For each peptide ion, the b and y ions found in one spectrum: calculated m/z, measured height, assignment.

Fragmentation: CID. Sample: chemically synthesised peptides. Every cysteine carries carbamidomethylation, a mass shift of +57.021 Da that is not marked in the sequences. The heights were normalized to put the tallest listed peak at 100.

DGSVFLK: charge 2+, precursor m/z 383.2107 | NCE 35
147.11; 61 [y1]
173.06; 40 [b2]
260.20; 65 [y2]
297.19; 5 [y5++]
325.70; 8 [y6++]
359.16; 18 [b4]
407.27; 100 [y3]
506.33; 90 [y4]
593.37; 87 [y5]
619.31; 39 [b6]
650.39; 6 [y6]

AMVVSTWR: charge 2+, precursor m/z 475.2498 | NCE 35
175.12; 23 [y1]
203.08; 45 [b2]
302.15; 45 [b3]
361.20; 9 [y2]
374.21; 26 [y6++]
401.22; 41 [b4]
439.73; 6 [y7++]
462.25; 18 [y3]
488.25; 7 [b5]
549.28; 86 [y4]
589.30; 4 [b6]
648.35; 99 [y5]
747.41; 100 [y6]
775.38; 2 [b7]

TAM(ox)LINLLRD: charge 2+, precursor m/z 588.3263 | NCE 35
290.15; 19 [y2]
320.13; 6 [b3]
403.23; 14 [y3]
433.21; 11 [b4]
502.28; 44 [y8++]
516.31; 10 [y4]
521.81; 100 [b9++]
537.80; 1 [y9++]
546.30; 15 [b5]
630.36; 40 [y5]
660.34; 4 [b6]
743.44; 24 [y6]
773.42; 10 [b7]
856.53; 19 [y7]
886.51; 15 [b8]
1003.56; 8 [y8]

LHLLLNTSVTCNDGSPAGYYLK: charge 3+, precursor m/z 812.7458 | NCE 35
251.15; 5 [b2]
260.20; 9 [y2]
357.69; 2 [y6++]
364.23; 9 [b3]
403.25; 2 [b7++]
406.22; 43 [y7++]
423.26; 68 [y3]
446.77; 4 [b8++]
449.74; 5 [y8++]
477.32; 12 [b4]
478.25; 7 [y9++]
496.30; 2 [b9++]
535.76; 2 [y10++]
546.82; 18 [b10++]
586.32; 17 [y4]
590.40; 23 [b5]
592.78; 7 [y11++]
626.84; 12 [b11++]
643.34; 63 [y5]
672.80; 32 [y12++]
683.86; 30 [b12++]
704.45; 20 [b6]
714.38; 33 [y6]
723.32; 100 [y13++]
741.37; 94 [b13++]
769.89; 18 [b14++]
772.86; 27 [y14++]
805.49; 10 [b7]
861.93; 4 [b16++]
866.90; 10 [y16++]
892.53; 21 [b8]
897.45; 37 [b17++]
898.47; 46 [y8]
923.92; 21 [y17++]
925.96; 12 [b18++]
955.49; 88 [y9]
980.46; 17 [y18++]
991.59; 70 [b9]
1007.49; 70 [b19++]
1037.00; 7 [y19++]
1070.52; 34 [y10]
1089.02; 52 [b20++]
1092.64; 24 [b10]
1093.54; 23 [y20++]
1145.56; 44 [b21++]
1162.07; 2 [y21++]
1184.56; 34 [y11]
1252.67; 6 [b11]
1344.59; 17 [y12]
1366.71; 2 [b12]
1445.64; 20 [y13]
1538.76; 1 [b14]
1544.70; 2 [y14]
1625.80; 11 [b15]

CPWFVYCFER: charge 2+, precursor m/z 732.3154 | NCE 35
258.09; 3 [b2]
304.16; 2 [y2]
444.17; 34 [b3]
451.23; 7 [y3]
591.24; 19 [b4]
603.77; 24 [y8++]
611.26; 27 [y4]
652.30; 18 [y9++]
690.31; 22 [b5]
774.32; 100 [y5]
853.37; 7 [b6]
873.39; 90 [y6]
1013.40; 3 [b7]
1020.46; 65 [y7]
1160.47; 2 [b8]
1206.54; 31 [y8]
1289.51; 3 [b9]
1303.59; 1 [y9]

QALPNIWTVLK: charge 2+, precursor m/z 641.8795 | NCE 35
313.19; 18 [b3]
460.31; 9 [y4]
485.79; 100 [y8++]
542.33; 12 [y9++]
646.39; 6 [y5]
759.48; 3 [y6]
873.52; 3 [y7]
970.57; 56 [y8]
1083.66; 9 [y9]

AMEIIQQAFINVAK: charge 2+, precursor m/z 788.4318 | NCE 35
317.22; 11 [y3]
332.13; 22 [b3]
381.73; 1 [y7++]
431.26; 89 [y4]
445.21; 36 [b4]
445.76; 9 [y8++]
509.79; 2 [y9++]
544.35; 44 [y5]
558.30; 38 [b5]
566.33; 4 [y10++]
622.87; 4 [y11++]
686.35; 22 [b6]
687.39; 28 [y12++]
691.41; 64 [y6]
752.91; 5 [y13++]
762.45; 65 [y7]
814.41; 21 [b7]
885.45; 46 [b8]
890.51; 62 [y8]
1018.57; 100 [y9]
1032.52; 33 [b9]
1131.65; 61 [y10]
1145.60; 70 [b10]
1244.74; 14 [y11]
1259.65; 13 [b11]
1358.71; 31 [b12]
1373.78; 3 [y12]
1429.75; 15 [b13]

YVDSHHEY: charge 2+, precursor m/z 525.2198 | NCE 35
182.08; 4 [y1]
263.14; 20 [b2]
293.12; 12 [y4++]
311.12; 2 [y2]
336.64; 1 [y5++]
370.16; 3 [b6++]
378.17; 9 [b3]
394.15; 13 [y6++]
434.68; 36 [b7++]
443.69; 29 [y7++]
448.18; 10 [y3]
465.20; 2 [b4]
585.24; 7 [y4]
602.26; 3 [b5]
672.27; 15 [y5]
739.32; 15 [b6]
787.30; 100 [y6]
868.36; 6 [b7]
886.37; 8 [y7]

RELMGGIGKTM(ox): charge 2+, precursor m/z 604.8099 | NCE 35
267.10; 32 [y2]
283.15; 3 [y5++]
286.15; 5 [b2]
340.18; 5 [y7++]
379.20; 3 [b7++]
395.20; 8 [y3]
399.24; 5 [b3]
452.22; 23 [y4]
471.76; 6 [b9++]
522.29; 89 [b10++]
530.28; 19 [b4]
565.30; 6 [y5]
587.30; 50 [b5]
622.32; 8 [y6]
644.32; 10 [b6]
679.34; 8 [y7]
757.40; 53 [b7]
810.38; 5 [y8]
814.42; 39 [b8]
923.47; 3 [y9]
942.52; 100 [b9]
1043.57; 15 [b10]
1052.51; 3 [y10]

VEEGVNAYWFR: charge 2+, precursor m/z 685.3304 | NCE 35
229.12; 14 [b2]
322.19; 21 [y2]
358.16; 8 [b3]
415.18; 7 [b4]
508.27; 54 [y3]
514.25; 21 [b5]
571.27; 39 [y9++]
628.29; 9 [b6]
635.80; 7 [y10++]
671.33; 52 [y4]
699.33; 13 [b7]
742.37; 30 [y5]
856.41; 100 [y6]
862.39; 20 [b8]
955.48; 10 [y7]
1012.50; 39 [y8]
1048.47; 13 [b9]
1141.54; 52 [y9]
1195.54; 7 [b10]

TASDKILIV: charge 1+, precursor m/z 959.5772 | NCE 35
375.15; 2 [b4]
503.25; 6 [b5]
585.43; 2 [y5]
616.33; 22 [b6]
729.41; 33 [b7]
787.49; 2 [y7]
842.50; 100 [b8]

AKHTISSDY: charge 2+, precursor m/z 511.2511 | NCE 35
182.08; 8 [y1]
200.14; 4 [b2]
297.11; 16 [y2]
319.68; 4 [b6++]
337.20; 2 [b3]
363.20; 2 [b7++]
384.14; 4 [y3]
411.69; 15 [y7++]
420.71; 100 [b8++]
438.25; 12 [b4]
471.17; 18 [y4]
475.73; 5 [y8++]
551.33; 24 [b5]
584.26; 7 [y5]
638.36; 7 [b6]
685.30; 4 [y6]
725.39; 7 [b7]
822.36; 16 [y7]
840.42; 15 [b8]

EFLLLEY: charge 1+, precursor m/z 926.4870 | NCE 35
277.12; 2 [b2]
390.20; 14 [b3]
424.21; 3 [y3]
503.29; 24 [b4]
537.29; 5 [y4]
616.37; 43 [b5]
650.38; 4 [y5]
745.41; 100 [b6]